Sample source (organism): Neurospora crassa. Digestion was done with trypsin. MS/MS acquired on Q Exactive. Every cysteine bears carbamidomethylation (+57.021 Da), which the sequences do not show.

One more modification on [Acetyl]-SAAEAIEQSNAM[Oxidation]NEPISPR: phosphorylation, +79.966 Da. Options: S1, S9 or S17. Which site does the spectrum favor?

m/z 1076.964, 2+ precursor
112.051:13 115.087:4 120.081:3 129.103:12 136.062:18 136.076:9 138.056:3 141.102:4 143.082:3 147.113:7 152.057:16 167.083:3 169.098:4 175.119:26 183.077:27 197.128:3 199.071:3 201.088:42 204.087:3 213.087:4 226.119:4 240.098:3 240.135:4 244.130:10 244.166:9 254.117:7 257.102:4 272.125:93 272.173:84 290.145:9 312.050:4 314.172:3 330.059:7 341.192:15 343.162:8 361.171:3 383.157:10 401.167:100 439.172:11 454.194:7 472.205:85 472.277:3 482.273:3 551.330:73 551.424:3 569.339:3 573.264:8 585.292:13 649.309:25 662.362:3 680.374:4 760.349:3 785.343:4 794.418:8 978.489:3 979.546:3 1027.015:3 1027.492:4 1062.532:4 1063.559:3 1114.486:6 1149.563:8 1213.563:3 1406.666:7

When tested against y3 at 439.172 and y5 at 649.309, the placement at S17 holds and the placement at S9 does not. Agreement with b3 at 272.125, b4 at 401.167 and b5 at 472.205 is found for S17 but not for S1. The residue carrying it is S17: [Acetyl]-SAAEAIEQSNAM[Oxidation]NEPIS[Phospho]PR.

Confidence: secure
Identified fragments: 401.167 (b4) | 272.125 (b3) | 472.205 (b5) | 272.173 (y2) | 551.330 (y5-H3PO4) | 201.088 (b2) | 183.077 (b2-H2O) | 175.119 (y1) | 649.309 (y5) | 341.192 (y3-H3PO4) | 585.292 (b6) | 439.172 (y3) | 244.130 (a3) | 383.157 (b4-H2O) | 343.162 (int(AAEA)) | 794.418 (y7-H3PO4) | 454.194 (b5-H2O) | 254.117 (b3-H2O) | 680.374 (y6-H3PO4) | 115.087 (int(AA-CO)) | 143.082 (int(AA)) | 760.349 (y6-H2O) | 314.172 (int(EAI)) | 1213.563 (y11-H3PO4)